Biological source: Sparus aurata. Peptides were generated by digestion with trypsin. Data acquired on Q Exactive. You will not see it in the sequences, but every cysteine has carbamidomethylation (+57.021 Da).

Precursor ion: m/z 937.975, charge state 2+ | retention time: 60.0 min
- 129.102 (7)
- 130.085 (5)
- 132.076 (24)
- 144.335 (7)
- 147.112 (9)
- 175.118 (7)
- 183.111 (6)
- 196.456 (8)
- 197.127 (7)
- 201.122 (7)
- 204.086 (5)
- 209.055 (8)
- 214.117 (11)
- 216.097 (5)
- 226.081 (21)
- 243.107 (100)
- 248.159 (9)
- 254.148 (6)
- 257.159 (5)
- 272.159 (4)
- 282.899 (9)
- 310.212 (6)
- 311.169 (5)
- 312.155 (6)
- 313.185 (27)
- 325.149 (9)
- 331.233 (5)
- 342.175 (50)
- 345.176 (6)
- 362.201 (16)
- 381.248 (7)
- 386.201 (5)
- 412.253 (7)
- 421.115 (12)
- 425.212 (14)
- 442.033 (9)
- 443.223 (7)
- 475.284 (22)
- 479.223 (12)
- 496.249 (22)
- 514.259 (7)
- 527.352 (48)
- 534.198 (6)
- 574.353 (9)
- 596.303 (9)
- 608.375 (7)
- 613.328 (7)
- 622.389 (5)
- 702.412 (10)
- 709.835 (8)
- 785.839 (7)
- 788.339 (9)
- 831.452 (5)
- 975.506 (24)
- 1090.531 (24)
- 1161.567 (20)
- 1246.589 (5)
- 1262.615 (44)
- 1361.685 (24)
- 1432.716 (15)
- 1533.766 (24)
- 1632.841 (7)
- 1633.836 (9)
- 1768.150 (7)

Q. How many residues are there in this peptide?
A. Number of residues: 18.

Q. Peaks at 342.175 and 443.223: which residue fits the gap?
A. That is a gap of 101.048, so it matches threonine (T) (residue mass 101.048).

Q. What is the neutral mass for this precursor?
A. 1873.935 Da [(m/z − 1.00728) × 2].

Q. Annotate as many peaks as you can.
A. 129.102 (y1-H2O) | 130.085 (y1-NH3) | 147.112 (y1) | 183.111 (int(VT-H2O)) | 201.122 (int(VT)) | 216.097 (int(NT)) | 226.081 (b2-NH3) | 243.107 (b2) | 248.159 (y2) | 254.148 (int(VTA-H2O)) | 272.159 (int(VTA)) | 325.149 (b3-NH3) | 342.175 (b3) | 345.176 (y3-NH3) | 362.201 (y3) | 425.212 (b4-H2O) | 443.223 (b4) | 475.284 (y4) | 496.249 (b5-H2O) | 514.259 (b5) | 574.353 (y5) | 596.303 (b6-NH3) | 613.328 (b6) | 702.412 (y6) | 831.452 (y7) | 975.506 (y9) | 1090.531 (y10) | 1161.567 (y11) | 1262.615 (y12) | 1361.685 (y13) | 1432.716 (y14) | 1533.766 (y15) | 1632.841 (y16) | 1633.836 (y16 13C)

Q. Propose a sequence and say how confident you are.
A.
#1 NQVTAVTADGSEQVINTK (confident)

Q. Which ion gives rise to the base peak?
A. The peak at m/z 243.107 comes from b2, that is, the first 2 residues (NQ), charge 1+.

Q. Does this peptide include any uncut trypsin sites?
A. No missed cleavages.

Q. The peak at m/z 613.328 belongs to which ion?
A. The annotation at m/z 613.328 is b6, which stands for the first 6 residues (NQVTAV), charge 1+.